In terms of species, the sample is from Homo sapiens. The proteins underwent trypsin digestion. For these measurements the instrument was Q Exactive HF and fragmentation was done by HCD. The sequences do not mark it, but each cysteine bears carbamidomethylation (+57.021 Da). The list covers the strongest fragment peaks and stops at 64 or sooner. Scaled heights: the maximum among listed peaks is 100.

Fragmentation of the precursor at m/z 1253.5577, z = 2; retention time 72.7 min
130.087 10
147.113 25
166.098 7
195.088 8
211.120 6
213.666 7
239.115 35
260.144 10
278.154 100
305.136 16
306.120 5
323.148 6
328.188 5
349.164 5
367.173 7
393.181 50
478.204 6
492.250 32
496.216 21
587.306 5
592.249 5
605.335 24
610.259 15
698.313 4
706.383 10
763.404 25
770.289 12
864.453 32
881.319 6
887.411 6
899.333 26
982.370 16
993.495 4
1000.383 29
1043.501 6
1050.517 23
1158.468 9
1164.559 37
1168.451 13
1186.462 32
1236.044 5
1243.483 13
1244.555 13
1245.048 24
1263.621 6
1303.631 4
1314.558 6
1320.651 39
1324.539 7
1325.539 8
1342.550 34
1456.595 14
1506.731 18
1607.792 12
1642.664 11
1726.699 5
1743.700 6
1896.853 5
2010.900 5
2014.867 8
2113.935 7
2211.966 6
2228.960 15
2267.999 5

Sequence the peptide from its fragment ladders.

A precursor at m/z 1253.5577 with charge 2+ means a neutral mass of 2505.101 Da.

From a start of water plus a proton (19.018), the y ions read from the C-terminal end:
y1 147.113: +128.095 = K
y2 278.154: +131.041 = M
y3 393.181: +115.027 = D
y4 492.250: +99.069 = V
y5 605.335: +113.085 = L/I
y6 706.383: +101.048 = T
y7 763.404: +57.021 = G
y8 864.453: +101.049 = T
y9 993.495: +129.042 = E
y10 1050.517: +57.022 = G
y11 1164.559: +114.042 = N
y12 1263.621: +99.062 = V
y13 1320.651: +57.030 = G
y14 1506.731: +186.080 = W
y15 1607.792: +101.061 = T
y17 1896.853: +289.061 = a gap (could be C(+57.02) + E, in either order)
y18 2010.900: +114.047 = N
y20 2267.999: +257.099 = a gap (could be A + W, or C(+57.02) + P, or E + Q, in either order)
Gap from the last y ion to MH+: 238.11 = a gap (could be H + T, in either order)

b ions read from the N-terminal end; the starting point is a proton (1.007):
b2 239.115: +238.108 = a gap (could be H + T, in either order)
b3 367.173: +128.058 = Q
b4 496.216: +129.043 = E
b5 610.259: +114.043 = N
b6 770.289: +160.030 = C(+57.02)
b7 899.333: +129.044 = E
b8 1000.383: +101.050 = T
b9 1186.462: +186.079 = W
b10 1243.483: +57.021 = G
b11 1342.550: +99.067 = V
b12 1456.595: +114.045 = N
b(n) 1642.664: +186.069 = a gap (could be W, or A + D, or E + G, in either order)
b(n) 1743.700: +101.036 = T
b(n) 2014.867: +271.167 = an unread stretch
b(n) 2113.935: +99.068 = V
b(n) 2228.960: +115.025 = D
Beyond the last b ion, up to the whole peptide (MH+, less water): 259.14 = a gap (could be K + M, in either order)

Sequence with mass gaps: {238.108}QENCETWGVNGETGTLVDMK. Each L may be isoleucine.

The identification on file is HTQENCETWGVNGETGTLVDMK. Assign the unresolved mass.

- HT: calculated 238.107, observed 238.108
The whole peptide comes to 2505.090 Da, against 2505.101 measured.

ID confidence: 0.99
Peak identities: 130.087 [y1-NH3], 147.113 [y1], 211.120 [a2], 239.115 [b2], 260.144 [y2-H2O], 278.154 [y2], 328.188 [LVD internal], 349.164 [b3-H2O], 367.173 [b3], 393.181 [y3], 478.204 [b4-H2O], 492.250 [y4], 496.216 [b4], 592.249 [b5-H2O], 605.335 [y5], 610.259 [b5], 706.383 [y6], 763.404 [y7], 770.289 [b6], 864.453 [y8], 881.319 [b7-H2O], 899.333 [b7], 982.370 [b8-H2O], 993.495 [y9], 1000.383 [b8], 1050.517 [y10], 1158.468 [a9], 1164.559 [y11], 1168.451 [b9-H2O], 1186.462 [b9], 1243.483 [b10], 1244.555 [precursor-H2O++], 1245.048 [precursor-NH3++], 1263.621 [y12], 1303.631 [y13-NH3], 1314.558 [a11], 1320.651 [y13], 1324.539 [b11-H2O], 1325.539 [b11-H2O M+1], 1342.550 [b11], 1456.595 [b12], 1506.731 [y14], 1607.792 [y15], 1642.664 [b14], 1743.700 [b15], 1896.853 [y17], 2010.900 [y18], 2014.867 [b18], 2113.935 [b19], 2228.960 [b20], 2267.999 [y20]